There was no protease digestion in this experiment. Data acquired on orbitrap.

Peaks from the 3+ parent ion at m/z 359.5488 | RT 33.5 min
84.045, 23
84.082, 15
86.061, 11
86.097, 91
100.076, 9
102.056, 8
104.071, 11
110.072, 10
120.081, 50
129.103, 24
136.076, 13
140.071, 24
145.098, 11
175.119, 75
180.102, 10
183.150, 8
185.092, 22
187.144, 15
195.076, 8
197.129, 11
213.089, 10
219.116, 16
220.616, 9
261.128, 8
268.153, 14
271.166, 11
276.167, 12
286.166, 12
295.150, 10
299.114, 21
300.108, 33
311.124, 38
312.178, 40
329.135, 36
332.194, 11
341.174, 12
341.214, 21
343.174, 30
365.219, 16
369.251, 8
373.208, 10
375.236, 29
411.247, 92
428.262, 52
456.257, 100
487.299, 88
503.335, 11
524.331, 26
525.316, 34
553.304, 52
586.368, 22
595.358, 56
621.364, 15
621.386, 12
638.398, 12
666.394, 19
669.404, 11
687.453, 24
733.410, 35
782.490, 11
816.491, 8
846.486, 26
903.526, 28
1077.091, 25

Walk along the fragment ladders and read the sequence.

From precursor m/z 359.5488 and charge 3+, the neutral mass comes to 1075.625 Da.

From a start of water plus a proton (19.018), the y ions read from the C-terminal end:
y1 175.119: +156.101 = R
y2 312.178: +137.059 = H
y3 411.247: +99.069 = V
y4 524.331: +113.084 = L/I
y5 621.386: +97.055 = P
From the last y ion to the whole peptide (MH+): 455.25 = a gap, not read here

b ions, from the N-terminus, starting at a proton (1.007):
b 343.174: +342.167 = a gap, perhaps R + W
b 456.257: +113.083 = L/I
b 553.304: +97.047 = P
b 666.394: +113.090 = L/I
Remainder from the last b ion to MH+ minus water: 392.23 = a gap, not read here

The steps fix <342.167>LPLVHR, where a mass stands for residues that they leave open. Read L as L or I.

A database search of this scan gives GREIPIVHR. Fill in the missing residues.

- GRE: calculated 342.165, observed 342.167
Its calculated mass is 1075.625 Da, and the precursor gives 1075.625.

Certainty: 99%
Labelled peaks:
456.257: b4
411.247: y3
86.097: imm. L/I
175.119: y1
428.262: a4
553.304: b5
312.178: y2
525.316: a5
343.174: b3
846.486: y7-NH3
524.331: y4
84.045: imm. E-H2O
666.394: b6
268.153: b5-H2O²⁺
638.398: a6
621.386: y5
110.072: imm. H
295.150: y2-NH3
102.056: imm. E